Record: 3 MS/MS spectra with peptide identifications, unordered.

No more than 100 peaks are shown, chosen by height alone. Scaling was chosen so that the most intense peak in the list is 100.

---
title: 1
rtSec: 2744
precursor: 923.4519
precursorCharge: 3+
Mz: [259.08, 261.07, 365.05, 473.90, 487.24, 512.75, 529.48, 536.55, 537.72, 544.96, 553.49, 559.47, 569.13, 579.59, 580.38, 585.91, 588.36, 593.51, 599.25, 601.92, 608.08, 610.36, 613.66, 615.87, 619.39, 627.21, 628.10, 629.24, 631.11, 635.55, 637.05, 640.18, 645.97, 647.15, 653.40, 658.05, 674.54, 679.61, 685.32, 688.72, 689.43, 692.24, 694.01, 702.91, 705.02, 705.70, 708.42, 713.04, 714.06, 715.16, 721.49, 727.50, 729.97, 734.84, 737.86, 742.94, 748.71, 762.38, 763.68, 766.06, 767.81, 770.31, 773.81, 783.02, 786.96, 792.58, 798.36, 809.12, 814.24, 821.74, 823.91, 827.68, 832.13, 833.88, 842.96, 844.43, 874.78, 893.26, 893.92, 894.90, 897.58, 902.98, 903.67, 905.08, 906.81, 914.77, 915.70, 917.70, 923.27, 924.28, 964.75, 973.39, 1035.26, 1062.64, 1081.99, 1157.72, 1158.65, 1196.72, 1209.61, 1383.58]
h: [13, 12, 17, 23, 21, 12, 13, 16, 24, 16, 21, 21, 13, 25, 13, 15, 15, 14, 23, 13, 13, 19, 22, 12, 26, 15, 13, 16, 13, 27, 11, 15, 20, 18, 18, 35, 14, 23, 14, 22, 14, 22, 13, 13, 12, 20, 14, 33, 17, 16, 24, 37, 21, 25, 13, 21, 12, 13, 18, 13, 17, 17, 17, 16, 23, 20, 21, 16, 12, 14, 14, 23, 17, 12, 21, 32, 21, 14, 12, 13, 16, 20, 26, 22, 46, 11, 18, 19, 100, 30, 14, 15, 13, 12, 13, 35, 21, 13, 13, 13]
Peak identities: {"261.07": "y2+", "559.47": "y5+", "674.54": "y6+", "844.43": "y8+", "915.70": "y9+", "1062.64": "y10+", "1209.61": "y11+", "599.25": "b6+", "973.39": "b9+", "917.70": "p-H2O+++"}
Possible identities:
- FPDPAANPYLAFAALM(+15.99)M(+15.99)AGLDGIQNK (0.90)
Calculated monoisotopic mass: 2767.3350 Da
Observed mass: 2767.334 Da

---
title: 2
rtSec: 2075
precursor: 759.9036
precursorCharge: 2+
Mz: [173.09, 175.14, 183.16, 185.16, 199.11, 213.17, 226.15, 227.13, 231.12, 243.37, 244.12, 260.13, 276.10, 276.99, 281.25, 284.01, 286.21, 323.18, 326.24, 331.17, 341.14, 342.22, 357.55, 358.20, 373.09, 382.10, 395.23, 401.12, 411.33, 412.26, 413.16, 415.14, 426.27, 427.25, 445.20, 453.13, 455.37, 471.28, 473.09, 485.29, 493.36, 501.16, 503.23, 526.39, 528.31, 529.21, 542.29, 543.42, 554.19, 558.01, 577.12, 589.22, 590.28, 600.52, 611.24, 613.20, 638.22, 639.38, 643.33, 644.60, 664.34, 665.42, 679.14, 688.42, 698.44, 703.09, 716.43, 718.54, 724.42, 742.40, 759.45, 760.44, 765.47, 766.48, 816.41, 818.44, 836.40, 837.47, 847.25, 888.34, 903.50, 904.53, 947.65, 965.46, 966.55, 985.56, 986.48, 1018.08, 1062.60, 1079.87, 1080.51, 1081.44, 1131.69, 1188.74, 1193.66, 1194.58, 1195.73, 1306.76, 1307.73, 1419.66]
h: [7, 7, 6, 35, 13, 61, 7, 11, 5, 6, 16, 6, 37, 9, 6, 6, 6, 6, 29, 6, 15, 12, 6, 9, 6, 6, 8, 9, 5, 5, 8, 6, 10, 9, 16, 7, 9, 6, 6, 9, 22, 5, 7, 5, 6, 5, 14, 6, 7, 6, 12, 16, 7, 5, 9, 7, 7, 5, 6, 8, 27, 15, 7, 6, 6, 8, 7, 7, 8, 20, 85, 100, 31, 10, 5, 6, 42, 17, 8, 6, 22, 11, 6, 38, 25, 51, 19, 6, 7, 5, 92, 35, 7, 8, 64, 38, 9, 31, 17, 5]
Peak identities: {"175.14": "y1+", "276.10": "y2+", "664.34": "y6+", "765.47": "y7+", "836.40": "y8+", "965.46": "y9+", "1080.51": "y10+", "1193.66": "y11+", "1306.76": "y12+", "1419.66": "y13+", "213.17": "b2+", "326.24": "b3+", "818.44": "y8-H2O+", "185.16": "a2+", "411.33": "a4+", "526.39": "a5+", "766.48": "y7+ iso1", "966.55": "y9+ iso1", "1081.44": "y10+ iso1", "1194.58": "y11+ iso1", "1307.73": "y12+ iso1"}
Possible identities:
- VLILDEATSSVDTR (0.99)
Calculated monoisotopic mass: 1517.7937 Da
Observed mass: 1517.793 Da

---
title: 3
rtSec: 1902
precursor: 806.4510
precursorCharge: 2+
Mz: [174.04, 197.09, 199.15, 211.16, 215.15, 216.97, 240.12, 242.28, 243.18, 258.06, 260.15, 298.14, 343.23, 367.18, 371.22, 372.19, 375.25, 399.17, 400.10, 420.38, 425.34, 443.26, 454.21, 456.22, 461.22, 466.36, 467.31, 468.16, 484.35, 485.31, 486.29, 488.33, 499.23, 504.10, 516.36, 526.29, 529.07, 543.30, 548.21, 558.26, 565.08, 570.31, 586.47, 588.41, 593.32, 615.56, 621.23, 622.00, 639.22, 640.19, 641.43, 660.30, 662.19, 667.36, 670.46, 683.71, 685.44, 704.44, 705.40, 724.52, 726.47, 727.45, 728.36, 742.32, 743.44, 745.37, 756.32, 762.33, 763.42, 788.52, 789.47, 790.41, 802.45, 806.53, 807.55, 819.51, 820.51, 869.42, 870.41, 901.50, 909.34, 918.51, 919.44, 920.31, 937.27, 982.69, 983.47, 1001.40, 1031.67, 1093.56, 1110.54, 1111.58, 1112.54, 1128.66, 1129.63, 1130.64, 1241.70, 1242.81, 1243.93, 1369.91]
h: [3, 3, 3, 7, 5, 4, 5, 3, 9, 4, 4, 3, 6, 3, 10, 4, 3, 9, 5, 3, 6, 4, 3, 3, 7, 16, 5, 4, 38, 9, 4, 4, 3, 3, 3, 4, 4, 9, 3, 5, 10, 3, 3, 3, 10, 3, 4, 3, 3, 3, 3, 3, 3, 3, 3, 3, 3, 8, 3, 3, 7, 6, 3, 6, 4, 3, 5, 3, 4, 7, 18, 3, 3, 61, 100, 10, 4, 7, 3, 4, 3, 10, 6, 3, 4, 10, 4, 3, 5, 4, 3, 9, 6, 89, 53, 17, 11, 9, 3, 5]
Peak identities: {"260.15": "y2+", "488.33": "y4+", "704.44": "y6+", "819.51": "y7+", "918.51": "y8+", "1031.67": "y9+", "516.36": "y9++", "1128.66": "y10+", "565.08": "y10++", "1241.70": "y11+", "1369.91": "y12+", "685.44": "y12++", "243.18": "b2+", "371.22": "b3+", "484.35": "b4+", "242.28": "y2-H2O+", "802.45": "y7-NH3+", "901.50": "y8-NH3+", "1110.54": "y10-H2O+", "1111.58": "y10-NH3+", "466.36": "b4-H2O+", "215.15": "a2+", "343.23": "a3+", "485.31": "b4+ iso1", "705.40": "y6+ iso1", "820.51": "y7+ iso1", "919.44": "y8+ iso1", "1112.54": "y10-NH3+ iso1", "1129.63": "y10+ iso1", "1242.81": "y11+ iso1"}
Possible identities:
- IEKLPIVDSENNLK (0.99)
Calculated monoisotopic mass: 1610.8879 Da
Observed mass: 1610.887 Da

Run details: Experimental condition: organism: enrichment culture (Acetobacterium wieringae and Comamonas sp.); material: cells; medium: H2/bicarbonate minimal medium; treatment: isoprene; time: 10 days. Proteins were digested with trypsin. Mass spectrometer: Orbitrap Fusion Lumos. Fragmentation method: HCD. Low-resolution MS/MS; allow 0.5 m/z on fragment masses.